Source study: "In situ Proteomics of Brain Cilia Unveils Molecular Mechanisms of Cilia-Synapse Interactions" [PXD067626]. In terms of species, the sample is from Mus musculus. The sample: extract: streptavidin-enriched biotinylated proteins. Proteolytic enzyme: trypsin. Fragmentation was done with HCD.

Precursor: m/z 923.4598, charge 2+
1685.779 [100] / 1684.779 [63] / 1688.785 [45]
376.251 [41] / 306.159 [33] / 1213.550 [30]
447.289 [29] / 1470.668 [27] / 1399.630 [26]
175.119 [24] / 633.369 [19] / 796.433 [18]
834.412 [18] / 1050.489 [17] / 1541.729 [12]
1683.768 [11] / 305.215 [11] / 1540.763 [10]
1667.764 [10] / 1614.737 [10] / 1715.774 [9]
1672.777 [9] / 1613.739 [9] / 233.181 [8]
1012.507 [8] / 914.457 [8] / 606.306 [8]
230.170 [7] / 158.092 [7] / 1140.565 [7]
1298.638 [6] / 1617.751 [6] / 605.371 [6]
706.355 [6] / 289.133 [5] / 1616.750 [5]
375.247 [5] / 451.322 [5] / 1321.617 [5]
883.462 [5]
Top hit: [+304.2071]-AAWYSEQASIEMR (99%)
Formula: C75[13C]7H125N19[15N]2O25S
Precursor mass error: -0.1 ppm
Explained intensity: 52%
Termini: one end was not made by the enzyme
Peak identities:
1685.779 [100] "none" / 1684.779 [63] "none" / 1688.785 [45] "none"
376.251 [41] "b(1)" / 306.159 [33] "y(2)" / 1213.550 [30] "y(10)"
447.289 [29] "b(2)" / 1470.668 [27] "y(12)" / 1399.630 [26] "y(11)"
175.119 [24] "y(1)" / 633.369 [19] "b(3)" / 796.433 [18] "b(4)"
834.412 [18] "y(7)" / 1050.489 [17] "y(9)" / 1541.729 [12] "none"
1683.768 [11] "none" / 305.215 [11] "whole tag" / 1540.763 [10] "b(11)"
1667.764 [10] "none" / 1614.737 [10] "none" / 1715.774 [9] "none"
1672.777 [9] "none" / 1613.739 [9] "none" / 233.181 [8] "none"
1012.507 [8] "b(6)" / 914.457 [8] "p-H2O++" / 606.306 [8] "none"
230.170 [7] "none" / 158.092 [7] "y(1)-NH3" / 1140.565 [7] "b(7)"
1298.638 [6] "b(9)" / 1617.751 [6] "none" / 605.371 [6] "a(3)"
706.355 [6] "y(6)" / 289.133 [5] "y(2)-NH3" / 1616.750 [5] "none"
375.247 [5] "none" / 451.322 [5] "none" / 1321.617 [5] "none"
883.462 [5] "b(5)"